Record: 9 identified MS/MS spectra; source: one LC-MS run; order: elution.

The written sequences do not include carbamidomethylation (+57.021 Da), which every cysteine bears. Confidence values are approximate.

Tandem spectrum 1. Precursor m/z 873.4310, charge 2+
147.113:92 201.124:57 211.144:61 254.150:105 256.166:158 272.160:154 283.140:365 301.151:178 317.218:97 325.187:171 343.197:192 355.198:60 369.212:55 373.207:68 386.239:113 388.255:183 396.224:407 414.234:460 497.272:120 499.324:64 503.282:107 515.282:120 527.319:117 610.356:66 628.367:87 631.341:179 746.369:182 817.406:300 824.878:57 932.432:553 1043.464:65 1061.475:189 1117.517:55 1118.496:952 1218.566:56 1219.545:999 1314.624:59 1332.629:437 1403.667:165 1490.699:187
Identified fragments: {"y1": 147.11, "y3": 317.22, "y4": 388.26, "y5": 503.28, "y6": 631.34, "y7": 746.37, "y8": 817.41, "y9": 932.43, "y10": 1061.48, "y11": 1118.50, "y12": 1219.55, "y13": 1332.63, "y14": 1403.67, "y15": 1490.70, "b3": 256.17, "b4": 343.20, "b5": 414.23, "b6": 527.32, "b7": 628.37, "y10-H2O": 1043.46, "y13-H2O": 1314.62, "b4-H2O": 325.19, "b5-H2O": 396.22, "b7-H2O": 610.36, "a5": 386.24, "a6": 499.32, "internal-IS": 201.12, "internal-AIS-H2O": 254.15, "internal-AIS": 272.16, "internal-SALT": 373.21}
Peptide: AAISALTGEN[Deamidated]ADQN[Deamidated]AGIK
Est. probability: 99%
Alternatives: none in contention

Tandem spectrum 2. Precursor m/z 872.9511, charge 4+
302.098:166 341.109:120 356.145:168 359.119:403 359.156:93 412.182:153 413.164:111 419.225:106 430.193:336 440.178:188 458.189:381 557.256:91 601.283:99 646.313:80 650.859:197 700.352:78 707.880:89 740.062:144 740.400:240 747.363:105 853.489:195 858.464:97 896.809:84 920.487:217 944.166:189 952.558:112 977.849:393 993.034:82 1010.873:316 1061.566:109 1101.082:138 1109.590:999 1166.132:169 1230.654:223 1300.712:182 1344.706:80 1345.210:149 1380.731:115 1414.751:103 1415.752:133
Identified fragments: {"y5": 419.23, "y8": 740.40, "y9": 853.49, "y10": 952.56, "y13": 1300.71, "y13++": 650.86, "y14": 1414.75, "y14++": 707.88, "y21++": 1109.59, "y21+++": 740.06, "y22++": 1166.13, "y23++": 1230.65, "y24+++": 858.46, "y25++": 1344.71, "y25+++": 896.81, "y26+++": 920.49, "y27++": 1415.75, "y27+++": 944.17, "y28+++": 977.85, "y29+++": 1010.87, "b3": 302.10, "b4": 359.12, "b5": 458.19, "b6": 557.26, "y21-NH3++": 1101.08, "b4-H2O": 341.11, "b5-H2O": 440.18, "a5": 430.19, "internal-TAAD": 359.16, "y25++ iso1": 1345.21}
Peptide: DGEGVVTAADIELPHDVEIINPNHVIAHLSAGGK at M+1
Est. probability: 99%
Alternatives: none in contention

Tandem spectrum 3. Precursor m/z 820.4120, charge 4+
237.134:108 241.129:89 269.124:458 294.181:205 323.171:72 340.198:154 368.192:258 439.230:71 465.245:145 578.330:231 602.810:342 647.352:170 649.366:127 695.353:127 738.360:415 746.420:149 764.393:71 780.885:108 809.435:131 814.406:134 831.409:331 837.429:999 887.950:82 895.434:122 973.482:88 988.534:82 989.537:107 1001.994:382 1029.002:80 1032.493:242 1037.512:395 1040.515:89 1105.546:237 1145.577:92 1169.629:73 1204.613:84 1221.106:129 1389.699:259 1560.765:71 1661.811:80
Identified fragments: {"y2": 294.18, "y6": 649.37, "y7": 764.39, "y8": 895.43, "y9": 1032.49, "y10": 1145.58, "y14": 1560.77, "y14++": 780.89, "y15": 1661.81, "y15++": 831.41, "y18++": 973.48, "y19++": 1001.99, "y20++": 1037.51, "y24++": 1221.11, "y24+++": 814.41, "b2": 237.13, "b4": 465.25, "b5": 578.33, "b6": 738.36, "b7": 837.43, "b10": 1105.55, "b11": 1204.61, "b11++": 602.81, "b14": 1389.70, "b14++": 695.35, "b18++": 887.95, "y20-NH3++": 1029.00, "a7": 809.44, "internal-PGN": 269.12, "internal-VPGN": 368.19, "internal-PGNVA": 439.23}
Peptide: HVDILCVPGNVAGGNITGNPFLHMDGQAVFK at M+1
Est. probability: 99%
Alternatives: none in contention

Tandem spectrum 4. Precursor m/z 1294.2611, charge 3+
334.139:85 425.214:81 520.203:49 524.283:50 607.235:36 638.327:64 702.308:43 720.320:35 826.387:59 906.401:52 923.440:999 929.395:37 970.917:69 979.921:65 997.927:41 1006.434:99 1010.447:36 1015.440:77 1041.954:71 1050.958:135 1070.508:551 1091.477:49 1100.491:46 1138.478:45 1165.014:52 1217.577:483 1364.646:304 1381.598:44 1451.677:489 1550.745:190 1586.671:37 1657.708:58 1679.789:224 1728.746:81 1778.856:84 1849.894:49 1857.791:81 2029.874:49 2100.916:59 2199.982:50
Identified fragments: {"y3": 425.21, "y4": 524.28, "y5": 638.33, "y7": 826.39, "y8": 923.44, "y9": 1070.51, "y10": 1217.58, "y11": 1364.65, "y12": 1451.68, "y13": 1550.75, "y14": 1679.79, "y15": 1778.86, "y16": 1849.89, "b3": 334.14, "b5": 520.20, "b6": 607.24, "b7": 720.32, "b16": 1586.67, "b17": 1657.71, "b18": 1728.75, "b19": 1857.79, "b19++": 929.40, "b20++": 979.92, "b21": 2029.87, "b21++": 1015.44, "b22": 2100.92, "b22++": 1050.96, "b23": 2199.98, "b23++": 1100.49, "b24++": 1165.01, "b7-H2O": 702.31, "b20-H2O++": 970.92, "b21-H2O++": 1006.43, "b22-H2O++": 1041.95}
Peptide: ADFADSIDANAVHGSDAAETAAVEVSFFFPGMNVYSR at M+2
Est. probability: 99%
Alternatives: none in contention

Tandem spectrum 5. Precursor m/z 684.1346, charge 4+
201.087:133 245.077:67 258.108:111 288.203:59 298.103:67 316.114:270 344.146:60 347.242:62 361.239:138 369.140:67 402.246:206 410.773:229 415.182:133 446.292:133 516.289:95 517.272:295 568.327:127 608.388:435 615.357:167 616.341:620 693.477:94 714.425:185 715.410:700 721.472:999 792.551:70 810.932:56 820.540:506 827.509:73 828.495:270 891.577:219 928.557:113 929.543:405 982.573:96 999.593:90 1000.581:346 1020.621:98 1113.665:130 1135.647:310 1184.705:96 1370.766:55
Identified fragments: {"y2": 288.20, "y3": 402.25, "y4": 517.27, "y5": 616.34, "y6": 715.41, "y7": 828.50, "y8": 929.54, "y9": 1000.58, "y10": 1113.67, "y11": 1184.71, "y13": 1370.77, "b6": 608.39, "b7": 721.47, "b7++": 361.24, "b8": 820.54, "b8++": 410.77, "b9": 891.58, "b9++": 446.29, "b10": 1020.62, "b11": 1135.65, "b11++": 568.33, "b16++": 810.93, "y9-H2O": 982.57, "a7": 693.48, "internal-AE": 201.09, "internal-ED": 245.08, "internal-GEA": 258.11, "internal-AED-H2O": 298.10, "internal-AED": 316.11, "internal-EDV": 344.15, "internal-VAED": 415.18}
Peptide: AGRPLLIVAEDVEGEALATLVVN[Deamidated]NIR
Est. probability: 90%
Alternatives: AGRPLLIVAEDVEGEALATLVVNN[Deamidated]IR - 5%
The fragments leave the site open.

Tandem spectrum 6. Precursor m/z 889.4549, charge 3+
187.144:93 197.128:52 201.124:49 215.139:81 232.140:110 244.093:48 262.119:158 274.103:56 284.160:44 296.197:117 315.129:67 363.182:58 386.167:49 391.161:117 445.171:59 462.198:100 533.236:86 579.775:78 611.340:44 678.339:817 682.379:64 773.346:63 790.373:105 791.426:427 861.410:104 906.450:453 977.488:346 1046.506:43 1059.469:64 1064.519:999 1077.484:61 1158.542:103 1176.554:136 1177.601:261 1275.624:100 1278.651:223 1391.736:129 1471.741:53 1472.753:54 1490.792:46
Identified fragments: {"y2": 232.14, "y3": 363.18, "y6": 678.34, "y7": 791.43, "y8": 906.45, "y9": 977.49, "y10": 1064.52, "y11": 1177.60, "y12": 1278.65, "y13": 1391.74, "y14": 1490.79, "b2": 262.12, "b3": 391.16, "b4": 462.20, "b5": 533.24, "b8": 790.37, "b9": 861.41, "b11": 1077.48, "b12": 1176.55, "b13": 1275.62, "y10-H2O": 1046.51, "b4-NH3": 445.17, "b8-NH3": 773.35, "b11-H2O": 1059.47, "b12-H2O": 1158.54, "b15-H2O": 1471.74, "internal-LT-CO": 187.14, "internal-LT-H2O": 197.13, "internal-TV": 201.12, "internal-LT": 215.14, "internal-NE": 244.09, "internal-SAD": 274.10, "internal-NEA": 315.13, "internal-NEAA": 386.17, "b15-H2O iso1": 1472.75}
Peptide: FNEAASGLAN[Deamidated]TVVLTISADLPFAMGR
Est. probability: 95%
Alternatives: none in contention

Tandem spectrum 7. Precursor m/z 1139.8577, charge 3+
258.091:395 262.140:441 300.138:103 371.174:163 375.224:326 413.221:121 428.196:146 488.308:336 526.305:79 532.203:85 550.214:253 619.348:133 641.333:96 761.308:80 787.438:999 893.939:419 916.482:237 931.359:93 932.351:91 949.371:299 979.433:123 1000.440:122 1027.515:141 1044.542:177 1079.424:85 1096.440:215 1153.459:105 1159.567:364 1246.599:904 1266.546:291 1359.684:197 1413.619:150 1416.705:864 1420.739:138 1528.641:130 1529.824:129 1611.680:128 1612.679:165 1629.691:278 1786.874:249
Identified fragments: {"y2": 262.14, "y3": 375.22, "y4": 488.31, "y5": 619.35, "y7": 787.44, "y8": 916.48, "y9": 1044.54, "y10": 1159.57, "y11": 1246.60, "y12": 1359.68, "y13": 1416.71, "y16": 1786.87, "y16++": 893.94, "b5": 550.21, "b7": 761.31, "b9": 949.37, "b10": 1096.44, "b11": 1153.46, "b12": 1266.55, "b13": 1413.62, "b14": 1528.64, "b15": 1629.69, "y9-NH3": 1027.52, "b5-H2O": 532.20, "b9-H2O": 931.36, "b9-NH3": 932.35, "b15-H2O": 1611.68, "internal-PC": 258.09, "internal-PAM": 300.14, "internal-PCI": 371.17, "internal-PAML": 413.22, "internal-PCIG": 428.20, "internal-PAMLI": 526.31, "internal-PAMLID": 641.33, "b15-H2O iso1": 1612.68}
Peptide: FGETDPNGMFGLFDTPCIGLSDQEPAMLIDK at M+2
Est. probability: 99%
Alternatives: none in contention

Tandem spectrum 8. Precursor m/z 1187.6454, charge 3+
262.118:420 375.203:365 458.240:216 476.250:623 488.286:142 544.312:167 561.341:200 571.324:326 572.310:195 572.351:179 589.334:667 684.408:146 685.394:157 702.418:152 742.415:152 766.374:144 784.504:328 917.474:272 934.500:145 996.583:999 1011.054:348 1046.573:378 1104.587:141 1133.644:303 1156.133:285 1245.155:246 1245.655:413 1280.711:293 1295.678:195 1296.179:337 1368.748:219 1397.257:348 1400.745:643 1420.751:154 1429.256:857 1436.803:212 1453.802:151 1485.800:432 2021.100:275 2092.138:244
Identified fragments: {"y5": 572.35, "y7": 784.50, "y9": 996.58, "y10": 1133.64, "y11": 1280.71, "y13": 1436.80, "y18": 2021.10, "y18++": 1011.05, "y19": 2092.14, "y19++": 1046.57, "y23++": 1245.16, "y24++": 1295.68, "y26++": 1400.75, "y27++": 1429.26, "y28++": 1485.80, "b4": 476.25, "b5": 589.33, "b6": 702.42, "y26-CH4SO++": 1368.75, "y27-CH4SO++": 1397.26, "y27-NH3++": 1420.75, "y28-CH4SO++": 1453.80, "b4-H2O": 458.24, "b5-H2O": 571.32, "b5-NH3": 572.31, "b6-H2O": 684.41, "b6-NH3": 685.39, "b7-NH3": 742.42, "a5": 561.34, "internal-FN": 262.12, "internal-IFN": 375.20, "internal-IFNI": 488.29, "y23++ iso1": 1245.66, "y24++ iso1": 1296.18}
Peptide: TIFNILGPLTNPADAPNILM[Oxidation]GVFHPDLVGIQVR at M+2
Est. probability: 90%
Alternatives: none in contention

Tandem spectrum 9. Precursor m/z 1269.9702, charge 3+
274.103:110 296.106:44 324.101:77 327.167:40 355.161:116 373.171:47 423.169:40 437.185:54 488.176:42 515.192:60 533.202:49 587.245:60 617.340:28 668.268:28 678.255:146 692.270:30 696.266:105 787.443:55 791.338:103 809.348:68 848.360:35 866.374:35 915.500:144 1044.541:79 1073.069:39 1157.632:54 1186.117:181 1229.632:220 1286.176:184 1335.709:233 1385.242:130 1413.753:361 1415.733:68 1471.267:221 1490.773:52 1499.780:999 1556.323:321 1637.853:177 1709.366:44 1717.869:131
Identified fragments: {"y5": 617.34, "y7": 787.44, "y9": 915.50, "y10": 1044.54, "y11": 1157.63, "y19++": 1073.07, "y21++": 1186.12, "y22++": 1229.63, "y23++": 1286.18, "y24++": 1335.71, "y25++": 1385.24, "y26++": 1413.75, "y27++": 1471.27, "y28++": 1499.78, "y29++": 1556.32, "y30++": 1637.85, "y31++": 1717.87, "b3": 274.10, "b4": 373.17, "b5": 533.20, "b6": 696.27, "b7": 809.35, "b8": 866.37, "y28-H2O++": 1490.77, "b4-H2O": 355.16, "b5-H2O": 515.19, "b6-H2O": 678.26, "b7-H2O": 791.34, "b8-H2O": 848.36, "a6": 668.27, "internal-CY-CO": 296.11, "internal-CY": 324.10, "internal-VCY": 423.17, "internal-CYI": 437.19}
Peptide: DGTVCYIGN[Deamidated]GVVLSPEALFREIEELEGAGLQVQSR at M+1
Est. probability: 90%
Alternatives: none in contention

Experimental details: The sample under study is from Cupriavidus necator H16. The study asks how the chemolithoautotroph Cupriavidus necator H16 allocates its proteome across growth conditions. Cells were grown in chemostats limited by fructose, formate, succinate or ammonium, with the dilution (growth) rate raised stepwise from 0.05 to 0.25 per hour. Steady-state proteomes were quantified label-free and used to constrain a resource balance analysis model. Recorded for this sample: strain: H16 (DSM 428); genome: GCA_000009285.2; material: whole cells; setting: chemostat steady state; medium: minimal medium, ammonium limitation (fructose carbon source); dilution rate: 0.20 per hour. Proteolysis: trypsin. Acquisition: HCD on Q Exactive HF.